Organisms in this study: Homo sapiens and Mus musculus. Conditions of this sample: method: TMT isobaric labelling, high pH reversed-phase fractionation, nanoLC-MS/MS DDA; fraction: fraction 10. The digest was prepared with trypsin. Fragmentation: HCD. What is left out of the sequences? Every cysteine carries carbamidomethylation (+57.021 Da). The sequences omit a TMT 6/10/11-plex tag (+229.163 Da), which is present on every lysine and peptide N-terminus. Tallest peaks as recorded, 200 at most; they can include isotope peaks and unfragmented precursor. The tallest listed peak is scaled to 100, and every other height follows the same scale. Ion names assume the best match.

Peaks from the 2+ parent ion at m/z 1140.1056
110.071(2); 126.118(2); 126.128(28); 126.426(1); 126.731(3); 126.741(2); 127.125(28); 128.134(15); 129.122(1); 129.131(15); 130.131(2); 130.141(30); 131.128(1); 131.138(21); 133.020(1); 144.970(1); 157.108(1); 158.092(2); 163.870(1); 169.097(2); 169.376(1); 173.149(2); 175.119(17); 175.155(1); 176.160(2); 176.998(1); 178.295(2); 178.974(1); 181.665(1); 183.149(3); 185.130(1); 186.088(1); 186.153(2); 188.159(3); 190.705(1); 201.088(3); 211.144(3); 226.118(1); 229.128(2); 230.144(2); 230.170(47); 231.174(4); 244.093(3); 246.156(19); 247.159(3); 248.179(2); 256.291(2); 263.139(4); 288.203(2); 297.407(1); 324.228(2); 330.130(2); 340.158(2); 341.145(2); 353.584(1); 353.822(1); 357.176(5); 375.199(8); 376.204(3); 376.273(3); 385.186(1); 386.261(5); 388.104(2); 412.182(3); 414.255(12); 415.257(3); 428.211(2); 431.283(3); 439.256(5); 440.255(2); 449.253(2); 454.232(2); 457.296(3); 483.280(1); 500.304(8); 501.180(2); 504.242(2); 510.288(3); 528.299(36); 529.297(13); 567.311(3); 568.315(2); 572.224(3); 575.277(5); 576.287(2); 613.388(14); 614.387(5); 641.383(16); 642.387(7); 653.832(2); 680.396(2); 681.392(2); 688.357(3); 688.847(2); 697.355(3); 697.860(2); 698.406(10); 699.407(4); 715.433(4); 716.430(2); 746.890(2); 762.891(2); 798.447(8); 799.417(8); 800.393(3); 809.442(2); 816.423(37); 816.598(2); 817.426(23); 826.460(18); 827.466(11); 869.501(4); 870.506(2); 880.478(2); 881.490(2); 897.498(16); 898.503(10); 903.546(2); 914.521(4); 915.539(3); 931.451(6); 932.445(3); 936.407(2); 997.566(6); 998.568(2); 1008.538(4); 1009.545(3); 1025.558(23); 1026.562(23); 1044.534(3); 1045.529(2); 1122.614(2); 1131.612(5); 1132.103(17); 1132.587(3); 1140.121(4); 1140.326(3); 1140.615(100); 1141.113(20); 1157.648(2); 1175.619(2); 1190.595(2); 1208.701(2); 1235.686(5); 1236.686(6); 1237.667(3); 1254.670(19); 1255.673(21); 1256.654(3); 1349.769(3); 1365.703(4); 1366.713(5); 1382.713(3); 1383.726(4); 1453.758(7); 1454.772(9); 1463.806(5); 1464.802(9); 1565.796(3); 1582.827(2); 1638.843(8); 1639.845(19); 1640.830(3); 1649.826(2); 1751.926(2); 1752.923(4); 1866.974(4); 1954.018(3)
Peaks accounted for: y1 +R 175.119, y2 +A 246.156, y3 +E 375.199, y4 +E 504.242, y5 +A 575.277, y6 +L 688.357, y7 +Q 816.423, y8 +D 931.451, y9 +I 1044.534, y11 +PI 1254.670, y13 +AQ 1453.758, y15 +GQ 1638.843, y16 +I 1751.926, b2 +PS 414.255, b3 +N 528.299, b4 +I 641.383, b5 +G 698.406, b6 +Q 826.460, b7 +A 897.498, b8 +Q 1025.558, b9 +P 1122.614, b10 +I 1235.686, b12 +ID 1463.806, y1-H2O 157.108, y1-NH3 158.092, y2-NH3 229.128, y12-NH3 1365.703, b3-H2O 510.288, b5-H2O 680.396, b6-NH3 809.442, b7-NH3 880.478, b8-NH3 1008.538, a2 386.261, a3 500.304, a4 613.388, a7 869.501, a8 997.566, p-NH3++ 1131.612, p++ 1140.121, internal PI-CO 183.149, internal LA 185.130, internal GQ 186.088, internal AE 201.088, internal PI 211.144, internal QP 226.118, internal DQ 244.093, internal PII 324.228, internal AEE 330.130, internal IDQ 357.176, internal GQAQ 385.186, internal DQLA 428.211, internal PIID 439.256, internal PIIDQ 567.311, tag ion 230.170, reporter 126.118, reporter 126.128, reporter 127.125, reporter 128.134, reporter 129.131, reporter 130.131, reporter 130.141, reporter 131.138, tag ion 13C 231.174, y2 13C 247.159, y3 13C 376.204, b2 13C 415.257, internal PIID 13C 440.255, b3 13C 529.297, internal PIIDQ 13C 568.315, a4 13C 614.387, b4 13C 642.387, b5 13C 699.407, y7 13C 817.426, b6 13C 827.466, a7 13C 870.506, b7 13C 898.503, a8 13C 998.568, b8-NH3 13C 1009.545, b8 13C 1026.562, y9 13C 1045.529, b10 13C 1236.686, y11 13C 1255.673, y12-NH3 13C 1366.713, y13 13C 1454.772
ID: PSNIGQAQPIIDQLAEEAR
Est. probability: 0.90
PTMs: only the fixed ones | Formula: C95[13C]4H164N27[15N]O33 | Precursor error: -6.7 ppm | Share of listed intensity explained: 68% | Cleavages seen: 17 of 18 | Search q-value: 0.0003 | Order not fixed by the main ion series: P1-S2